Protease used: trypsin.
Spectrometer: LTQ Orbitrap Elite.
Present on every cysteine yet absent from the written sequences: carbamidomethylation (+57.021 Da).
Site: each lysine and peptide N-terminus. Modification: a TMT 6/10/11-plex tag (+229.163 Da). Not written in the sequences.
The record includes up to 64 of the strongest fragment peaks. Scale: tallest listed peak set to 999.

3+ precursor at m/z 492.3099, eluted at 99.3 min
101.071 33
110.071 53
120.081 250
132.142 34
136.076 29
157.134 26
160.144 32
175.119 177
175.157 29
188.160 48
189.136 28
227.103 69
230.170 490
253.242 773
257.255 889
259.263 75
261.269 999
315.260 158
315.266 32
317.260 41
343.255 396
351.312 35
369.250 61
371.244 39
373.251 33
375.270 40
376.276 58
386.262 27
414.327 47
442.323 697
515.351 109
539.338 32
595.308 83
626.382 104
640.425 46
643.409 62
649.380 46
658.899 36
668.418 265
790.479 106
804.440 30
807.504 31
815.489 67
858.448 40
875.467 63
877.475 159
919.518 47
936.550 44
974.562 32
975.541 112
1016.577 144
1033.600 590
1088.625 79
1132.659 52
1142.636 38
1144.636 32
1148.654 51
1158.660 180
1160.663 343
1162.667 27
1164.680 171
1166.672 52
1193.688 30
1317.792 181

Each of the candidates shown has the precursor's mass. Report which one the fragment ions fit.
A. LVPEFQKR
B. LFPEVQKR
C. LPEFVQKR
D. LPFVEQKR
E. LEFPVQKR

A: LVPEFQKR. b and y ions matched: 9 for A, 4 for B, 4 for C, 4 for D and 4 for E.

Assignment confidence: 99%
Assigned peaks: {"immonium Q": 101.071, "immonium F": 120.081, "y1": 175.119, "tag ion": 230.170, "a1": 315.260, "b1": 343.255, "a2": 414.327, "b2": 442.323, "y2-NH3": 515.351, "a4": 640.425, "y3-NH3": 643.409, "b4": 668.418, "y4-NH3": 790.479, "y4": 807.504, "b5": 815.489, "y5-NH3": 919.518, "y5": 936.550, "y6-NH3": 1016.577, "y6": 1033.600, "y7": 1132.659}